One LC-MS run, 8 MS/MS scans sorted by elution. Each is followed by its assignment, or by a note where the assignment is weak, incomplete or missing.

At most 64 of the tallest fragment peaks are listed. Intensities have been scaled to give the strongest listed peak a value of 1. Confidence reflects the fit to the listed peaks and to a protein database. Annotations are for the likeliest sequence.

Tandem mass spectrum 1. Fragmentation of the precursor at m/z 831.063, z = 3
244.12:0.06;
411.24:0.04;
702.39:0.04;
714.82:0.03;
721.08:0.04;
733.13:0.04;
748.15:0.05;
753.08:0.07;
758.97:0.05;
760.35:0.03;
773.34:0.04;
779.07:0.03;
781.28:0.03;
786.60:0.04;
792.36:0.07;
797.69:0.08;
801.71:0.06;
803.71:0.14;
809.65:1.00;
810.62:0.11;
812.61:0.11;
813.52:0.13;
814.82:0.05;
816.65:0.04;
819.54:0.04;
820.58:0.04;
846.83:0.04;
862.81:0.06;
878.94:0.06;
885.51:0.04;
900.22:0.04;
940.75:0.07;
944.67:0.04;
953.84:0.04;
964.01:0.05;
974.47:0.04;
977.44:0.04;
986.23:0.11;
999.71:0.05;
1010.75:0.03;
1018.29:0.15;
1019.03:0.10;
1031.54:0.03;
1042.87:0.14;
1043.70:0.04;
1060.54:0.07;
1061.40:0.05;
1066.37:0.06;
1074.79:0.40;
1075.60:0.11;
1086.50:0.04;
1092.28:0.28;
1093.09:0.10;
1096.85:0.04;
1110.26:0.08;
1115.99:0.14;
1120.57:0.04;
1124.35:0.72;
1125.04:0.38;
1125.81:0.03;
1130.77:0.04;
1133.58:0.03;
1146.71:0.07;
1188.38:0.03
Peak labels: y2 at 244.12, y7 at 885.51, y8 at 999.71, y9 at 1146.71, y17²⁺ at 1042.87, y18²⁺ at 1086.50, b14²⁺ at 803.71, b17²⁺ at 1018.29, b18²⁺ at 1074.79, b19²⁺ at 1124.35, b8-H2O at 760.35
Potential peptides: {"SMTSGRGTYQM(ox)Q(deam)FNHYEIVPK": 0.40, "SMTSGRGTYQ(deam)M(ox)QFNHYEIVPK": 0.35, "SMTSGRGTYQM(ox)QFN(deam)HYEIVPK": 0.10, "SMTSGRGTYQM(ox)QFNHYEIVPK isolated at M+1": 0.05}
Either deamidation, or the instrument picked a heavier isotope.

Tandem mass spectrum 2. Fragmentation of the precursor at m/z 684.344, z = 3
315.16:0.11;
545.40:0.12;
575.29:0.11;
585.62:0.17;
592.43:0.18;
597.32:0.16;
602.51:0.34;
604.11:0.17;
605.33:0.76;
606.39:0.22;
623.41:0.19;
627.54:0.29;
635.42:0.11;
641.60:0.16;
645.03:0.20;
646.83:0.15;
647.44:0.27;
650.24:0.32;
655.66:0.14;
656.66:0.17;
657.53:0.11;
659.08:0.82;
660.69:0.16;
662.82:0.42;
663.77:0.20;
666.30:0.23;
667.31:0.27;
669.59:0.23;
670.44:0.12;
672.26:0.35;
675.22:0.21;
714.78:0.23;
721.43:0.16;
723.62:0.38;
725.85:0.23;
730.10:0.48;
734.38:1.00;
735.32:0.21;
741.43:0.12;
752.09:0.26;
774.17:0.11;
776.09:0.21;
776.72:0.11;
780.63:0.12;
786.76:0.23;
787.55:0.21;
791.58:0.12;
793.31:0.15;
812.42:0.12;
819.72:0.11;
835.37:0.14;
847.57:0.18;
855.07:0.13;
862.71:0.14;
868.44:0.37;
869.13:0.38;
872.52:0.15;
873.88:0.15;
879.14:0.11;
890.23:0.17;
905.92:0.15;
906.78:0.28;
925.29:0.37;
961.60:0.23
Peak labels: y5 at 605.33, y6 at 734.38, y7 at 847.57, y8 at 961.60, y13²⁺ at 730.10, y15²⁺ at 868.44, y16²⁺ at 925.29, b3 at 315.16, b5 at 592.43, b10²⁺ at 545.40, b11²⁺ at 602.51, b12²⁺ at 659.08, b13²⁺ at 723.62, b14²⁺ at 752.09, b16²⁺ at 890.23, b5-NH3 at 575.29, y5 isotope at 606.39, y6 isotope at 735.32
Potential peptides: {"SNLYNPKNSANIEGFEPR isolated at M+1": 0.95}
Theoretical neutral mass: 2048.9916 Da; Explained intensity: 42%

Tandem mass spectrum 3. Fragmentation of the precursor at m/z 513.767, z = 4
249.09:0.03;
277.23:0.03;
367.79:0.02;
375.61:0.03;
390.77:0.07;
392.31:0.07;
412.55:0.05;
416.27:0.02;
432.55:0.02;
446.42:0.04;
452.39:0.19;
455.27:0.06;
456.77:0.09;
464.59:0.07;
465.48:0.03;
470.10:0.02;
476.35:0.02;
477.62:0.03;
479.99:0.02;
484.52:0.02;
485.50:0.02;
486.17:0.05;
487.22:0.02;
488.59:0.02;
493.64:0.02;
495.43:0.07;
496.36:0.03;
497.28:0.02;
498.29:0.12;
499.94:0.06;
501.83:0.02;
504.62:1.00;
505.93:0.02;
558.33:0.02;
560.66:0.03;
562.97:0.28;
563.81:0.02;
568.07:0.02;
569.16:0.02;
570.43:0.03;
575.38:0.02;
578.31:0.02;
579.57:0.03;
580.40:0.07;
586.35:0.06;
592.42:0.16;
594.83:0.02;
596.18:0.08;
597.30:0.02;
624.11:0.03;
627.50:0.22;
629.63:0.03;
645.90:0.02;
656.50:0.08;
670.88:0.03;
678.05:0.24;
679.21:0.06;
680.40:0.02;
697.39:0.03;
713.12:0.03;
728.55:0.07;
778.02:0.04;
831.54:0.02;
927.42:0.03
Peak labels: y4 at 476.35, y8²⁺ at 456.77, y10²⁺ at 562.97, y11²⁺ at 627.50, y12²⁺ at 678.05, y12³⁺ at 452.39, y13²⁺ at 728.55, y14²⁺ at 778.02, y16³⁺ at 592.42, b2 at 277.23, b5 at 596.18, b6 at 697.39, b8 at 927.42, b9-H2O²⁺ or y9-H2O²⁺ at 504.62, b5 isotope at 597.30
Potential peptides: {"FEGYVTTEVLEGHLKNSK isolated at M+1": 0.99}
Theoretical neutral mass: 2050.0371 Da; Explained intensity: 59%

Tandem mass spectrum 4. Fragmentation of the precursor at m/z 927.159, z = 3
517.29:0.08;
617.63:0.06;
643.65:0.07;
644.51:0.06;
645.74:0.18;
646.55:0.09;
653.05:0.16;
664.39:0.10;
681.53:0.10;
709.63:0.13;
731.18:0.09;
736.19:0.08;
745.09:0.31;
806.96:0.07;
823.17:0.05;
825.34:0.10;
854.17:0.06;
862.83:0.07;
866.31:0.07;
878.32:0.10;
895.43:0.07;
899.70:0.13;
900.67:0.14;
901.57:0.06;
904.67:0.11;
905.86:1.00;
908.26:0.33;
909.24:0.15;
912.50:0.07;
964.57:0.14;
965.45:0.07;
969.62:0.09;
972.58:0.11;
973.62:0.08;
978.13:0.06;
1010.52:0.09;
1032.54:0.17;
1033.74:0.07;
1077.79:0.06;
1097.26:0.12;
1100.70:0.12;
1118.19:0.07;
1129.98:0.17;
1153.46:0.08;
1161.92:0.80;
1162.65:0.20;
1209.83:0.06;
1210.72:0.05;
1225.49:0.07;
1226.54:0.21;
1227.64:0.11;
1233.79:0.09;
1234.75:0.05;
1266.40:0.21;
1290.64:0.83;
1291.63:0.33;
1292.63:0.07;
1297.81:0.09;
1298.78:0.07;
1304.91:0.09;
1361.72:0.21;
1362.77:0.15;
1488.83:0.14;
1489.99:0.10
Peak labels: y9 at 964.57, y12 at 1290.64, y13 at 1361.72, y13²⁺ at 681.53, y20²⁺ at 1077.79, y22²⁺ at 1161.92, y25²⁺ at 1297.81, b10 at 972.58, b11 at 1100.70, b13 at 1304.91, b13²⁺ at 653.05, b14²⁺ at 709.63, b15 at 1488.83, b15²⁺ at 745.09, b18²⁺ at 908.26, b20²⁺ at 1010.52, b24²⁺ at 1209.83, b25²⁺ at 1266.40, b26³⁺ at 878.32, b15-H2O²⁺ at 736.19, y9 isotope at 965.45, b10 isotope at 973.62, y12 isotope at 1291.63, y13 isotope at 1362.77, b15 isotope at 1489.99
Potential peptides: {"AIGSKPASIFKGFLAPNDGM(ox)AEQAITK isolated at M+1": 0.90, "AIGSKPASIFKGFLAPN(deam)DGM(ox)AEQAITK": 0.05}
Either deamidation, or the instrument picked a heavier isotope.
Theoretical neutral mass: 2777.4422 Da; Explained intensity: 51%

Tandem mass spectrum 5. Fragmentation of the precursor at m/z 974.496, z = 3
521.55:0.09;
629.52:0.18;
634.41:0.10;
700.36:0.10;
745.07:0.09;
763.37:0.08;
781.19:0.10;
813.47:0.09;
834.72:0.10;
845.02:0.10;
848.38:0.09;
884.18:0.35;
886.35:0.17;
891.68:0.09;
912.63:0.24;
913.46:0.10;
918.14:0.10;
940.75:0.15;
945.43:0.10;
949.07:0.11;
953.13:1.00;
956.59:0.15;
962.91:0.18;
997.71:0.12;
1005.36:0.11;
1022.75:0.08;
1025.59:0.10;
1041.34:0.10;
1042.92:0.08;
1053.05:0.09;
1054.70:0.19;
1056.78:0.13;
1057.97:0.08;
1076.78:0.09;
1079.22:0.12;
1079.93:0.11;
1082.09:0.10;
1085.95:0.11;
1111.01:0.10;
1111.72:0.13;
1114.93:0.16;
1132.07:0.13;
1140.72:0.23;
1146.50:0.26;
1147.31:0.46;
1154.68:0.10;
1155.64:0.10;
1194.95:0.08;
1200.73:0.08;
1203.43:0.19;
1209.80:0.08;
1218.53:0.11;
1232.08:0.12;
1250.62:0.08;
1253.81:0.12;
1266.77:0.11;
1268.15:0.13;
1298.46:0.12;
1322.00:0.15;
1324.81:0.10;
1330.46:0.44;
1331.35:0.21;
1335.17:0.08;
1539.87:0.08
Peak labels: y5 at 634.41, y7 at 912.63, y8 at 1025.59, y9 at 1140.72, y10 at 1253.81, y11 at 1324.81, y13 at 1539.87, y16²⁺ at 884.18, y17²⁺ at 940.75, y18²⁺ at 997.71, y19²⁺ at 1054.70, y22²⁺ at 1203.43, b6 at 629.52, b7 at 700.36, b8 at 813.47, b10²⁺ at 521.55, b11 at 1154.68, b17²⁺ at 834.72, b20²⁺ at 1005.36, b25²⁺ at 1330.46, y7 isotope at 913.46
Potential peptides: {"ANSDKIALNNIGAVTNALDLMM(ox)EKDSR isolated at M+1": 0.30, "ANSDKIALN(deam)NIGAVTNALDLMM(ox)EKDSR": 0.20, "ANSDKIALNN(deam)IGAVTNALDLMM(ox)EKDSR": 0.20, "ANSDKIALNNIGAVTN(deam)ALDLMM(ox)EKDSR": 0.10}

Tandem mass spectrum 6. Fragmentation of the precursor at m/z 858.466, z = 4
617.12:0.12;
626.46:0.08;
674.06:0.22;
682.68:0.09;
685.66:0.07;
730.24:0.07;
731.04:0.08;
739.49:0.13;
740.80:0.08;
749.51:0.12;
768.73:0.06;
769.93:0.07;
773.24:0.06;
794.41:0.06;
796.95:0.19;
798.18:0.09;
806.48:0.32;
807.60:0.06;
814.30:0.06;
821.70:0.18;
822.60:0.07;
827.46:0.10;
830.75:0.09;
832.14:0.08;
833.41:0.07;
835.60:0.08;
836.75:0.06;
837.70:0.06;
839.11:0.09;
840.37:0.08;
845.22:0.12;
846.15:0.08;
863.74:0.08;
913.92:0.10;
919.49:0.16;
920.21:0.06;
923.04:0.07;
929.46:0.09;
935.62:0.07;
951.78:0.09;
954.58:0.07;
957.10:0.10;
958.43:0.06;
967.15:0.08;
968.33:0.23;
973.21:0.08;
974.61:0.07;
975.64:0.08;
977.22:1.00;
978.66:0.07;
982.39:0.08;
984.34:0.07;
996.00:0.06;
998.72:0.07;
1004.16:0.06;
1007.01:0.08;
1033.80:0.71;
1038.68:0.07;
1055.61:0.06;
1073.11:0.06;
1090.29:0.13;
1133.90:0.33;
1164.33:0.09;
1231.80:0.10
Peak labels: y8 at 827.46, y10 at 1055.61, y14²⁺ at 749.51, y15²⁺ at 806.48, y17²⁺ at 919.49, y18²⁺ at 977.22, y19²⁺ at 1033.80, y20²⁺ at 1090.29, y21²⁺ at 1133.90, y23²⁺ at 1231.80, y23³⁺ at 821.70, b9 at 968.33, b11 at 1164.33, b13²⁺ at 682.68, b14²⁺ at 739.49, b15²⁺ at 796.95, b18²⁺ at 967.15
Potential peptides: {"SGNDIHVNMPVSIIDIINQNTVEVPSPTGLKK isolated at M+1": 0.90}
Theoretical neutral mass: 3428.7974 Da; Explained intensity: 52%

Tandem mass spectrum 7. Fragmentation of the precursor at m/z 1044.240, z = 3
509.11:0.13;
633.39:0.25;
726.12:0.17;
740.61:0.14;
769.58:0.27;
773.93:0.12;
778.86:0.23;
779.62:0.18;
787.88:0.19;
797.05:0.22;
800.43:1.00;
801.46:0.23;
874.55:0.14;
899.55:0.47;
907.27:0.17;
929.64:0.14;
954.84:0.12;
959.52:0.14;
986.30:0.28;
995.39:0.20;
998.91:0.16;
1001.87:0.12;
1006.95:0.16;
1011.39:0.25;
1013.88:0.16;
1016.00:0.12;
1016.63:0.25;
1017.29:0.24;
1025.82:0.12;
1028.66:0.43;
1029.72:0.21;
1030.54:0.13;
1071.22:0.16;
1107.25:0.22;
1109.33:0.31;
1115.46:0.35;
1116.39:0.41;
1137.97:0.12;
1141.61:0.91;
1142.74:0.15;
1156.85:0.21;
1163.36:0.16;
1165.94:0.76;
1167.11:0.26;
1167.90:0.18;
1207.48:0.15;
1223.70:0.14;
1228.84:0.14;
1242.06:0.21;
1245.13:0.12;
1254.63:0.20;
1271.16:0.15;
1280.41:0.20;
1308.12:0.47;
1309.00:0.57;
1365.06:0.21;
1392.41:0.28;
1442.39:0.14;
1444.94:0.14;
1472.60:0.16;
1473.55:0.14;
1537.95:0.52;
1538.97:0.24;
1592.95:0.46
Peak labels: y7 at 800.43, y8 at 899.55, y9 at 1028.66, y10 at 1141.61, y11 at 1254.63, y14 at 1537.95, y14²⁺ at 769.58, y19²⁺ at 1011.39, b14²⁺ at 740.61, b15 at 1592.95, b15²⁺ at 797.05, b19²⁺ at 995.39, b21²⁺ at 1116.39, b22²⁺ at 1165.94, b26²⁺ at 1392.41, b18-H2O²⁺ at 929.64, b19-H2O²⁺ at 986.30, b21-H2O²⁺ at 1107.25, b22-H2O²⁺ at 1156.85, y7 isotope at 801.46, y9 isotope at 1029.72, y10 isotope at 1142.74, y14 isotope at 1538.97
Potential peptides: {"KVGM(ox)SQLFTTEGIAIPVSIIEVPENIVTK isolated at M+1": 0.85}
Theoretical neutral mass: 3128.7043 Da; Explained intensity: 51%

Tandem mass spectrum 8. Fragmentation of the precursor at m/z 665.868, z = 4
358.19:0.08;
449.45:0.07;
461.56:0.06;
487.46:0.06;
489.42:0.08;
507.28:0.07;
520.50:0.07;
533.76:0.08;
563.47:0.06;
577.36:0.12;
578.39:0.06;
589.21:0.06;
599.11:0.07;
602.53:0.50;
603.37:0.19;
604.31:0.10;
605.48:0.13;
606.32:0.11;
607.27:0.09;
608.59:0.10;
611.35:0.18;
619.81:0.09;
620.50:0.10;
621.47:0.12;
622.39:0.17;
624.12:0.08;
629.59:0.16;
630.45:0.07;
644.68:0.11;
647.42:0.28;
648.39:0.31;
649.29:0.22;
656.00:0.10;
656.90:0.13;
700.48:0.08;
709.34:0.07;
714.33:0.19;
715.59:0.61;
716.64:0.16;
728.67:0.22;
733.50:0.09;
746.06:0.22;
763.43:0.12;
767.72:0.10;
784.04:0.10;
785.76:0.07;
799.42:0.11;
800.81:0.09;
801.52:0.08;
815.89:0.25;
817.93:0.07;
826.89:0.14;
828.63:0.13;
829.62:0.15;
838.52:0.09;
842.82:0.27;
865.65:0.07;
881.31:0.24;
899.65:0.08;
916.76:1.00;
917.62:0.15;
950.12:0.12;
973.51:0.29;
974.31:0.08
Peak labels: y4 at 487.46, y5 at 602.53, y6 at 715.59, y7 at 828.63, y8 at 899.65, y13²⁺ at 728.67, y15²⁺ at 842.82, b14²⁺ at 815.89, b15²⁺ at 881.31, b16²⁺ at 916.76, b17²⁺ at 973.51, y5 isotope at 603.37, y6 isotope at 716.64
Potential peptides: {"PKYEIMTILDPKAEMAIIDNLLK isolated at M+1": 0.60, "PKYEIMTILDPKAEMAIIDN(deam)LLK": 0.40}
Either deamidation, or the instrument picked a heavier isotope.

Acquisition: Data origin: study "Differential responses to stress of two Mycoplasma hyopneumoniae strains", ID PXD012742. The study covers Mesomycoplasma hyopneumoniae J and Mesomycoplasma hyopneumoniae 7448. Digestion protease: trypsin. How were the spectra acquired? On LTQ Orbitrap Elite, using CID. Fragment tolerance: 0.5 m/z.